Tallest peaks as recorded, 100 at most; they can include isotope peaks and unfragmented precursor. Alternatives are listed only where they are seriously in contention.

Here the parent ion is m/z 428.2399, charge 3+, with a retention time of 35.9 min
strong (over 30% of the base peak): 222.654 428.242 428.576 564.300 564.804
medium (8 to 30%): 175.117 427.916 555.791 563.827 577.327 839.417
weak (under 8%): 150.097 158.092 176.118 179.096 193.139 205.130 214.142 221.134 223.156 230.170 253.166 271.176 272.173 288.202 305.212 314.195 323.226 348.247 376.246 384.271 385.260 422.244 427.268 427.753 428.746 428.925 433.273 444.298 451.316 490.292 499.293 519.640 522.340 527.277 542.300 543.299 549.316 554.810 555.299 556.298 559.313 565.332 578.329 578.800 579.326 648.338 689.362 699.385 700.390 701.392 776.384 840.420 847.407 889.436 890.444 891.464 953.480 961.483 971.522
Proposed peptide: [+304.2071]-AGGSFDLRR 0.99
Mods: a TMTpro tag on the N-terminus | Calculated monoisotopic mass: 1281.7114 Da | Matched intensity: 55% | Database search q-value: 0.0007 | Precursor neutral mass: 1281.698 Da
Annotation: 428.242 = precursor^3+ | 428.576 = precursor^3+ M+1 | 222.654 = y3^2+ | 175.117 = y1 | 839.417 = b6 | 577.327 = b4 | 490.292 = b3 | 223.156 = y3^2+ M+1 | 542.300 = y4-NH3 | 890.444 = y8-NH3 | 444.298 = y3 | 376.246 = b1 | 305.212 = tag ion | 840.420 = b6 M+1 | 158.092 = y1-NH3 | 689.362 = y5-NH3 | 433.273 = b2 | 578.329 = b4 M+1 | 543.299 = y4-NH3 M+1 | 559.313 = b4-H2O | 314.195 = y2-NH3 | 214.142 = y3-NH3^2+ | 422.244 = precursor-H2O^3+ | 554.810 = b8^2+

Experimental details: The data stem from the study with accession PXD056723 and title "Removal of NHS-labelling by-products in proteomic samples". The study's record names Homo sapiens and Bos taurus. Tryptic digests labelled with TMTpro, quenched/treated with Tris, hydroxylamine or methylamine (or methanol, ammonium hydroxide for protein mix, 3 h); channels pooled and phosphopeptides enriched with magnetic Zr IMAC beads; LC-MS/MS on Orbitrap Ascend. Sample details: strain: Expi293; material: cell line tryptic peptides; treatment: Tris quench. Enzymatic digestion was performed using trypsin. Recorded with HCD fragmentation (instrument: Orbitrap Ascend).